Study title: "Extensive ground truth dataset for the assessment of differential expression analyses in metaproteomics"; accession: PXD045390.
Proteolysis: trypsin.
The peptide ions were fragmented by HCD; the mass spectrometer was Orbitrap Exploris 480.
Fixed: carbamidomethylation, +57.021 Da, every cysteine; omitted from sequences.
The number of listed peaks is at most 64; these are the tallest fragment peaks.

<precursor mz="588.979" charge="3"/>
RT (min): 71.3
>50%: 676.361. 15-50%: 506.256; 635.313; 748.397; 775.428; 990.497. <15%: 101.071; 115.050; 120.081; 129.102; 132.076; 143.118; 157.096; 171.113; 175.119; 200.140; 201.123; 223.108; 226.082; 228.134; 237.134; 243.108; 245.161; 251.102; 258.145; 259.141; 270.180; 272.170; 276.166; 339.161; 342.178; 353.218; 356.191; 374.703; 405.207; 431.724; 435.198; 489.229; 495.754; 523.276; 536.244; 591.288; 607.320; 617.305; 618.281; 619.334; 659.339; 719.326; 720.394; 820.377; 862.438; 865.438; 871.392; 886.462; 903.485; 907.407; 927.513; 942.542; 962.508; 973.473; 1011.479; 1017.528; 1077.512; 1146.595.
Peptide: RYDTVINQVGITETR - very strong, 99%
PTMs: none | Elemental formula: C75H125N23O26 | Monoisotopic mass: 1763.9166 Da | Matched intensity: 81% | Backbone bonds with an ion: 12 of 14 | Observed mass: 1763.915 Da | Order taken from the database: R1-D3
Matched peaks: y1 = 175.119; y2 = 276.166; y3 = 405.207; y4 = 506.256; y5 = 619.334; y6 = 676.361; y7 = 775.428; y8 = 903.485; y9 = 1017.528; b3 = 435.198; b4 = 536.244; b5 = 635.313; b6 = 748.397; b6++ = 374.703; b7 = 862.438; b7++ = 431.724; b8 = 990.497; b8++ = 495.754; b10 = 1146.595; y2-NH3 = 259.141; y4-NH3 = 489.229; y6-NH3 = 659.339; y8-NH3 = 886.462; b5-H2O = 617.305; b5-NH3 = 618.281; b8-NH3 = 973.473; a5 = 607.320; a8 = 962.508; GI-CO internal = 143.118; GI internal = 171.113; IN-CO internal = 200.140; TV internal = 201.123; IN internal = 228.134; NQ internal = 243.108; NQV internal = 342.178; INQ internal = 356.191; immonium Q = 101.071
Likely also present: VGLSTTPCWR, 2+, precursor 588.79. Ions: b2 = 157.096; b3 = 270.180; y5 = 719.326; y6 = 820.377; y7 = 907.407; y9 = 1077.512